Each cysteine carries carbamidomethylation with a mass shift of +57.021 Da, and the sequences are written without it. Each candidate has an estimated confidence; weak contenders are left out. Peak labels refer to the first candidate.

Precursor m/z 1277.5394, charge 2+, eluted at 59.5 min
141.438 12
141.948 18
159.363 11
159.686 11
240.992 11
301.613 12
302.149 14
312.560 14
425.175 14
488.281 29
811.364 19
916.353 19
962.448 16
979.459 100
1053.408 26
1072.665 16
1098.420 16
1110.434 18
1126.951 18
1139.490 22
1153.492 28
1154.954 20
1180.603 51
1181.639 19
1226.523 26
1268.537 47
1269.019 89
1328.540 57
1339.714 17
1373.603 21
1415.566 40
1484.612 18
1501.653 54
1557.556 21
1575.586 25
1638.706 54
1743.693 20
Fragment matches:
488.28,y4
811.36,y6 +CY
979.46,y8 +PA
1139.49,y9 +C
1226.52,y10 +S
1373.60,y11 +F
1501.65,y13 +GA
1638.71,y14 +H
1126.95,y20(2+)
302.15,b3 +PGF
916.35,b9
1053.41,b10 +H
1110.43,b11 +G
1328.54,b13 +AF
1415.57,b14 +S
1575.59,b15 +C
1743.69,b17 +PA
1154.95,b21(2+)
962.45,y8-NH3
1484.61,y13-NH3
1268.54,precursor-H2O(2+)
1269.02,precursor-NH3(2+)
Peptide call: PGFGGPNCEHGAFSCPACYNQVK (0.99)
Mods: only the fixed ones
Chemical formula: C109H156N32O34S3
Precursor error: +0.7 ppm
Share of listed intensity explained: 74%
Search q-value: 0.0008
Organism: Homo sapiens
Precursor neutral mass: 2553.064 Da
Stretches of unproven order: P1-F3, G4-E9, P16-A17, C18-Y19, N20-Q21, V22-K23

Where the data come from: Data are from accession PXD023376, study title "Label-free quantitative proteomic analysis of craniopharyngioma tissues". The sample derives from Homo sapiens. Sample details: material: tumor tissue; clinical group: adamantinomatous craniopharyngioma. Proteins were cut into peptides with trypsin. Spectra were recorded on Q Exactive Plus using HCD fragmentation.